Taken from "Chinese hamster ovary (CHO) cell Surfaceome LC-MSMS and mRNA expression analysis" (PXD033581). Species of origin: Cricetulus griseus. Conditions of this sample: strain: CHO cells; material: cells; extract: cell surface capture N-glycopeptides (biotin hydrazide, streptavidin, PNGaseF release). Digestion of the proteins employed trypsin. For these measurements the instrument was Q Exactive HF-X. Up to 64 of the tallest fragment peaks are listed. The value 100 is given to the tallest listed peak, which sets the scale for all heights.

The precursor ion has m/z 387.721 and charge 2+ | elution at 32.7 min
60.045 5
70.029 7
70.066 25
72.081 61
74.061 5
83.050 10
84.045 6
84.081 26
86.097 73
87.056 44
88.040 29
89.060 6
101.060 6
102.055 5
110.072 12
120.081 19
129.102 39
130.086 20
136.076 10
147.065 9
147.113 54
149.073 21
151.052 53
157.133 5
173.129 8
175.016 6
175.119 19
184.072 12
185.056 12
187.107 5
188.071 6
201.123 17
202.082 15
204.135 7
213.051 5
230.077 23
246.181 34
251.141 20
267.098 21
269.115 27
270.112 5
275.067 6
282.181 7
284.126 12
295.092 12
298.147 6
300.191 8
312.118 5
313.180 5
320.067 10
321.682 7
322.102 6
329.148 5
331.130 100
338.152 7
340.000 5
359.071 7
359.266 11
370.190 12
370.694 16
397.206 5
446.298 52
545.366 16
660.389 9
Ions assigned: immonium S at 60.045; immonium V at 72.081; immonium K-NH3 at 84.081; immonium L/I at 86.097; a(1)+ at 87.056; y(1)-H2O+ at 129.102; y(1)-NH3+ at 130.086; y(1)+ at 147.113; a(2)+ at 202.082; b(2)-NH3+ at 213.051; b(2)+ at 230.077; y(2)+ at 246.181; internal VSL-H2O at 282.181; internal VSL at 300.191; b(3)-NH3+ at 312.118; b(3)+ at 329.148; y(3)+ at 359.266; y(4)+ at 446.298; y(5)+ at 545.366; y(6)+ at 660.389
Possible peptides:
  NN[Deamidated]VSLVK, 80%
  N[Deamidated]NVSLVK, 20%
Measured neutral mass: 773.427 Da